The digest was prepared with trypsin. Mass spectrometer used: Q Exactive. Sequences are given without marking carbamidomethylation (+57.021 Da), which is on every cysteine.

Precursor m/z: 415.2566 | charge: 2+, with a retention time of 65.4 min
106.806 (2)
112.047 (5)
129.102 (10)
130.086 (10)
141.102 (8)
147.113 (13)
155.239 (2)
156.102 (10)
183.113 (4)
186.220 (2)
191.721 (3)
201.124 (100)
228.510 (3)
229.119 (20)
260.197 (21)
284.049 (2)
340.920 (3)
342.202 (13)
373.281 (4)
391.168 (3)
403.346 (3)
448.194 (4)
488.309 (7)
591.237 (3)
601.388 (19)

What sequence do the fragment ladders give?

In neutral form, the 2+ precursor at m/z 415.2566 has a mass of 828.499 Da.

y series, reading in from the C-terminus, initial value water plus a proton (19.018):
y1 147.113: +128.095 = K
y2 260.197: +113.084 = L/I
y3 373.281: +113.084 = L/I
y4 488.309: +115.028 = D
y5 601.388: +113.079 = L/I
MH+ - last y ion: 228.12 = a mass that would fit D + L/I, or E + V

From the N-terminus, the b series, with one proton (1.007) as its origin:
b2 229.119: +228.112 = a mass that would fit D + L/I, or E + V, or M + P
b3 342.202: +113.083 = L/I

That gives [228.112]LDLLK; these steps do not settle the rest. L = Leu or Ile.

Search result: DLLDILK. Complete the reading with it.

DL accounts for the 228.112 gap (calc. 228.111).
Its calculated mass is 828.496 Da, and the precursor gives 828.499.

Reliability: high
Peaks accounted for: 129.102 -> y1-18, 130.086 -> y1-17, 147.113 -> y1, 201.124 -> a2, 229.119 -> b2, 260.197 -> y2, 342.202 -> b3, 373.281 -> y3, 488.309 -> y4, 601.388 -> y5